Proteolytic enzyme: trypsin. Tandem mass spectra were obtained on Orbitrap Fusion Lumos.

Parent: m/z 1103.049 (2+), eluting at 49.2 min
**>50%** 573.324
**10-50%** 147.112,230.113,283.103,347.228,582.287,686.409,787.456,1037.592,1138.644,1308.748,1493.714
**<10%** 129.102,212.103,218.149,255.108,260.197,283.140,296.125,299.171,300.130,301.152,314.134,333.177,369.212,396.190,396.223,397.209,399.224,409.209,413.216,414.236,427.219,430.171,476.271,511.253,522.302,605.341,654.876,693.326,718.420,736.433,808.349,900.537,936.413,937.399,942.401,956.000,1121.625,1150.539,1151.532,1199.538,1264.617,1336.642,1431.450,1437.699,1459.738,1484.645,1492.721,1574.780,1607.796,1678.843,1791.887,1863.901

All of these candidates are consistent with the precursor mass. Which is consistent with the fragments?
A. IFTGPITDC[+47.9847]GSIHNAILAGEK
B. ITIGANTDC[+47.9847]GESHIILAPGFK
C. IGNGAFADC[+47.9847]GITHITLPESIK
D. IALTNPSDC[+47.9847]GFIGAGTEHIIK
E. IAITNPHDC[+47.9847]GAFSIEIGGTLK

Best fit: C
Matches among the b and y ions: 3 for A, 2 for B, 16 for C, 2 for D and 2 for E.

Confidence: 0.90
Peaks accounted for: 573.32 = y5; 686.41 = y6; 1138.64 = y10; 787.46 = y7; 347.23 = y3; 1308.75 = y12; 147.11 = y1; 1037.59 = y9; 296.13 = int PES-18; 314.13 = int PES; 900.54 = y8; 1459.74 = y13; 300.13 = int GNGA; 129.10 = y1-18; 1121.63 = y10-17; 1574.78 = y14; 476.27 = y4; 427.22 = int LPES; 413.22 = b5; 1863.90 = y17; 654.88 = y12^2; 396.19 = b5-17; 260.20 = y2